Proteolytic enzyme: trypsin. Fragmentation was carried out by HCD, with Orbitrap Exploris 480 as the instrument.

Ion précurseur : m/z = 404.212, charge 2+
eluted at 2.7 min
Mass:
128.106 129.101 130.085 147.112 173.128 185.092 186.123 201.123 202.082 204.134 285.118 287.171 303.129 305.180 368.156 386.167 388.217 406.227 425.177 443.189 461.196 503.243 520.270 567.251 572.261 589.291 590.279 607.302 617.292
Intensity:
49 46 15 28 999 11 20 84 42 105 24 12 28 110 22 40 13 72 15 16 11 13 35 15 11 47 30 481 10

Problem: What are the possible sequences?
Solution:
1. SISNTTGK | 0.99

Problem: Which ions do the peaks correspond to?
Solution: [(129.101, "y1-H2O+"), (130.085, "y1-NH3+"), (147.112, "y1+"), (173.128, "a2+"), (186.123, "y2-H2O+"), (201.123, "b2+"), (202.082, "internal SN"), (204.134, "y2+"), (285.118, "internal SNT-H2O"), (287.171, "y3-H2O+"), (303.129, "internal SNT"), (305.180, "y3+"), (388.217, "y4-H2O+"), (406.227, "y4+"), (503.243, "b5+"), (520.270, "y5+"), (589.291, "y6-H2O+"), (590.279, "y6-NH3+"), (607.302, "y6+")]